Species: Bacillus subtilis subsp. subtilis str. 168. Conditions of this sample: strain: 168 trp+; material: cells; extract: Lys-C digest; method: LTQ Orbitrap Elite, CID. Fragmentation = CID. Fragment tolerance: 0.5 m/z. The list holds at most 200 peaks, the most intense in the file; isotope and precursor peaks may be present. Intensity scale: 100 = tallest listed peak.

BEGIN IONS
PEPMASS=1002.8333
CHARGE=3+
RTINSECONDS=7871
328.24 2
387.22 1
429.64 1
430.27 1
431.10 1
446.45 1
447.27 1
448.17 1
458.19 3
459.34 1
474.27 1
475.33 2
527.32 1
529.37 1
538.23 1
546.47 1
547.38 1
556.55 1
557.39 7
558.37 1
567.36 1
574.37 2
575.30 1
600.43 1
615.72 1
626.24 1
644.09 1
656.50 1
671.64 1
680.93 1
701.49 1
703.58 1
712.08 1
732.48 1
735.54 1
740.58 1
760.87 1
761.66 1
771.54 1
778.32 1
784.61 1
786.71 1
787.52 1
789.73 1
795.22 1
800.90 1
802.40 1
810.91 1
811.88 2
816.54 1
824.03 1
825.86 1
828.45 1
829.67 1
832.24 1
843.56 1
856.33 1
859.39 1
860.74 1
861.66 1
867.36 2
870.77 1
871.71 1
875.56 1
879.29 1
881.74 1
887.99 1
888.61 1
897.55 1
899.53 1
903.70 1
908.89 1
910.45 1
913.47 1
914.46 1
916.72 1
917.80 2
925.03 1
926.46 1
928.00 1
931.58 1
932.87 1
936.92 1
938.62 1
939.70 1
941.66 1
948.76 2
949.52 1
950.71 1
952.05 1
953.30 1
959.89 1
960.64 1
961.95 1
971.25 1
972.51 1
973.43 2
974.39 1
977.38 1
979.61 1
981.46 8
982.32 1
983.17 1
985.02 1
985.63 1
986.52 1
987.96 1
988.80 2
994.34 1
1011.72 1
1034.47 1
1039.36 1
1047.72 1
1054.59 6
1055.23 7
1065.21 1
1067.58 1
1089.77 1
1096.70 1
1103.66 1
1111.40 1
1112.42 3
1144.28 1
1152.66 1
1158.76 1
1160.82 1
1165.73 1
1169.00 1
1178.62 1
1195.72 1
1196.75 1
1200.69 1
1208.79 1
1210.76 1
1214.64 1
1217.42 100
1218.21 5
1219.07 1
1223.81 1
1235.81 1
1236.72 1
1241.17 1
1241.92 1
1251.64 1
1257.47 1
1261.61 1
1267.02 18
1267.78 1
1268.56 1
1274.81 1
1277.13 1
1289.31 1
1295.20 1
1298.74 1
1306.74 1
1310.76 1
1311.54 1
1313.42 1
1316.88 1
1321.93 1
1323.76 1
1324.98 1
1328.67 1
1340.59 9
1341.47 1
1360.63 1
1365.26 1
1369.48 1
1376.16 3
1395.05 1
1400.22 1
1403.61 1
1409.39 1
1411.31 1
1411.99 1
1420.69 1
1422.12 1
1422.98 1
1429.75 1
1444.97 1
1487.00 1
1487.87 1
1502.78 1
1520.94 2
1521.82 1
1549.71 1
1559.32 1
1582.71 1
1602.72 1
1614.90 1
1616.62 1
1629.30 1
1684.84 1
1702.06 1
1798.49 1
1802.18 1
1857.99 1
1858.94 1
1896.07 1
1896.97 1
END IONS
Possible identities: {"(cam)-AGAAFVPIDPDYPDQRIEYILQDSGAK": "speculative"}
Measured neutral mass: 3005.478 Da
What each peak is:
  1520.94 y_13
  867.36 y_15++
  948.76 y_16++
  1054.59 y_18++
  1112.42 y_19++
  1217.42 y_21++
  1267.02 y_22++
  1340.59 y_23++
  1376.16 y_24++
  917.80 y_24+++
  475.33 b_5
  574.37 b_6
  557.39 b_6-NH3
  558.37 b_6-NH3 isotope
  575.30 b_6 isotope
  1521.82 y_13 isotope